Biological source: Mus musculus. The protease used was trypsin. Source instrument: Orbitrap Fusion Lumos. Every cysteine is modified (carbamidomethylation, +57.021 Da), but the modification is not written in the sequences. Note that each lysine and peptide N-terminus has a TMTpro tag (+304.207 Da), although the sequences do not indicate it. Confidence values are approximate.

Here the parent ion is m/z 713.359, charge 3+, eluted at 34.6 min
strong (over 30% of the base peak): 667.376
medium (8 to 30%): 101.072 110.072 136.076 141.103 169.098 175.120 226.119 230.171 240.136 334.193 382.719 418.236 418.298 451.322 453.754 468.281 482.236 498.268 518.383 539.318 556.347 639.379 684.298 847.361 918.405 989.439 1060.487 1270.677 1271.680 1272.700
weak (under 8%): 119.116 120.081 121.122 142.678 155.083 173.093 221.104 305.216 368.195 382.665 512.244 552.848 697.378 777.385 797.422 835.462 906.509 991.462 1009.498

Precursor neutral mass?
By the relation M = (m/z − 1.00728) × 3, M is 2137.055 Da.

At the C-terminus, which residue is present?
R, arginine.

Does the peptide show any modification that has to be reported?
Modifications to report: none.

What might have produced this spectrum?
YAQPAAATAAAYSDSYGR
Estimated confidence: 0.99
Close rivals: none in contention

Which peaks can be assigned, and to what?
- y1, 175.120
- y4, 482.236
- y6, 684.298
- y7, 847.361
- y8, 918.405
- y9, 989.439
- y10, 1060.487
- b1, 468.281
- b2, 539.318
- b3, 667.376
- b5, 835.462
- b6, 906.509
- a3, 639.379
- PA-CO internal, 141.103
- AT-H2O internal, 155.083
- PA internal, 169.098
- AT internal, 173.093
- QP internal, 226.119
- PAA internal, 240.136
- AQPA internal, 368.195
- immonium Q, 101.072
- immonium Y, 136.076
- intact tag, 305.216

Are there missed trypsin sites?
No, none.

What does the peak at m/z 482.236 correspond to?
The signal at m/z 482.236 corresponds to y4, namely the last 4 residues (SYGR), charge 1+.

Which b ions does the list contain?
b1, b2, b3, b5 and b6.